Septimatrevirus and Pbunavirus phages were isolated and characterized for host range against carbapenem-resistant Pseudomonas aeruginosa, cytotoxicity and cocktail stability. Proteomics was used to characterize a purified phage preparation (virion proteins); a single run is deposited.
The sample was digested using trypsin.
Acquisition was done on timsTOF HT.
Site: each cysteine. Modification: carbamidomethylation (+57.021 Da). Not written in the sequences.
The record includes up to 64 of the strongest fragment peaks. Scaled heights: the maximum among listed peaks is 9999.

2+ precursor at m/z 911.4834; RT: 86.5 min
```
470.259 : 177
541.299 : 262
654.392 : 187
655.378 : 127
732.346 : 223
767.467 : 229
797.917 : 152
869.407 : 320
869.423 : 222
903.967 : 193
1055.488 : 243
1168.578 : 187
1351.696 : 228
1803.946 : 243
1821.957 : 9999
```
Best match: NLLEAILWHGGEAEAAK
Match probability: 90%
Other possibilities: none
Molecular formula: C82H128N22O25 | Precursor mass error: +5.6 ppm | Intensity explained: 92% | Backbone bonds with an ion: 7 of 16 | Observed mass: 1820.952 Da
Fragment matches:
```
470.259 : 177 b(4)
541.299 : 262 b(5)
654.392 : 187 b(6)
655.378 : 127 unassigned
732.346 : 223 y(8)
767.467 : 229 b(7)
797.917 : 152 y(15)^2
869.407 : 320 y(9)
869.423 : 222 unassigned
903.967 : 193 unassigned
1055.488 : 243 y(10)
1168.578 : 187 y(11)
1351.696 : 228 unassigned
1803.946 : 243 unassigned
1821.957 : 9999 p
```